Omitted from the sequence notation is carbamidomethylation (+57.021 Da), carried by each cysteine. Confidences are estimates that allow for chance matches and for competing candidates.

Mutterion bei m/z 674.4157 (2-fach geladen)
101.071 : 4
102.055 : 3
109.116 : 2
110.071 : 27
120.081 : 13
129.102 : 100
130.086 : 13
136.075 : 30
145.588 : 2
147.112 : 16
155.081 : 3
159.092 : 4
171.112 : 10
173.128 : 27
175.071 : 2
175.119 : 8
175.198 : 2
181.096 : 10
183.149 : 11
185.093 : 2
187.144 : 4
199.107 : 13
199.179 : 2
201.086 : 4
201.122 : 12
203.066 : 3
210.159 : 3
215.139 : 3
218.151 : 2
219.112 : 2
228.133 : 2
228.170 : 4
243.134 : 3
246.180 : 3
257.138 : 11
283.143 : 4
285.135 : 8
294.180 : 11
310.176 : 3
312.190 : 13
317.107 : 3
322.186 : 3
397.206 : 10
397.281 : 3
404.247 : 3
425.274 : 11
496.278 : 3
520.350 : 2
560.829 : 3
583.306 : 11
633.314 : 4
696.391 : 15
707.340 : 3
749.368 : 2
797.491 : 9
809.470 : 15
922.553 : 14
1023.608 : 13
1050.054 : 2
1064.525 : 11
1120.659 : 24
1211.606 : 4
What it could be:
* KVPTIILSVSYK, 99%
Elemental formula: C64H110N14O17; Monoisotopic mass: 1346.8173 Da; Error: -0.4 ppm; Share of listed intensity explained: 55%; Protein match: Ankyrin repeat and sterile alpha motif domain-containing protein 1B (ANKS1B, A0ABI7ZGI9); Protein positions: 1126-1137; Residues whose order the peaks leave open: K1-V2
Marked peaks:
101.071 : 4 (?)
102.055 : 3 (?)
109.116 : 2 (?)
110.071 : 27 (?)
120.081 : 13 (?)
129.102 : 100 (y1-H2O+)
130.086 : 13 (y1-NH3+)
136.075 : 30 (immonium Y)
145.588 : 2 (?)
147.112 : 16 (y1+)
155.081 : 3 (?)
159.092 : 4 (?)
171.112 : 10 (?)
173.128 : 27 (?)
175.071 : 2 (?)
175.119 : 8 (?)
175.198 : 2 (?)
181.096 : 10 (?)
183.149 : 11 (?)
185.093 : 2 (?)
187.144 : 4 (?)
199.107 : 13 (?)
199.179 : 2 (?)
201.086 : 4 (?)
201.122 : 12 (?)
203.066 : 3 (?)
210.159 : 3 (b2-H2O+)
215.139 : 3 (?)
218.151 : 2 (?)
219.112 : 2 (?)
228.133 : 2 (?)
228.170 : 4 (b2+)
243.134 : 3 (?)
246.180 : 3 (?)
257.138 : 11 (?)
283.143 : 4 (?)
285.135 : 8 (?)
294.180 : 11 (internal-PTI-H2O)
310.176 : 3 (y2+)
312.190 : 13 (internal-PTI)
317.107 : 3 (?)
322.186 : 3 (?)
397.206 : 10 (y3+)
397.281 : 3 (?)
404.247 : 3 (?)
425.274 : 11 (internal-PTII)
496.278 : 3 (y4+)
520.350 : 2 (?)
560.829 : 3 (y10++)
583.306 : 11 (y5+)
633.314 : 4 (?)
696.391 : 15 (y6+)
707.340 : 3 (?)
749.368 : 2 (?)
797.491 : 9 (?)
809.470 : 15 (y7+)
922.553 : 14 (y8+)
1023.608 : 13 (y9+)
1050.054 : 2 (?)
1064.525 : 11 (?)
1120.659 : 24 (y10+)
1211.606 : 4 (?)

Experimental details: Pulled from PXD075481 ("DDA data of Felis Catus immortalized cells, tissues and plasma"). The material is from Felis catus. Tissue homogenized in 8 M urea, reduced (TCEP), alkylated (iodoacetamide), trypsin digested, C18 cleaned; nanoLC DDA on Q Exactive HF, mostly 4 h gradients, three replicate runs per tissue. Experimental condition: material: brain tissue; health: healthy. The digesting enzyme was trypsin. Spectra were recorded on Q Exactive HF using HCD fragmentation.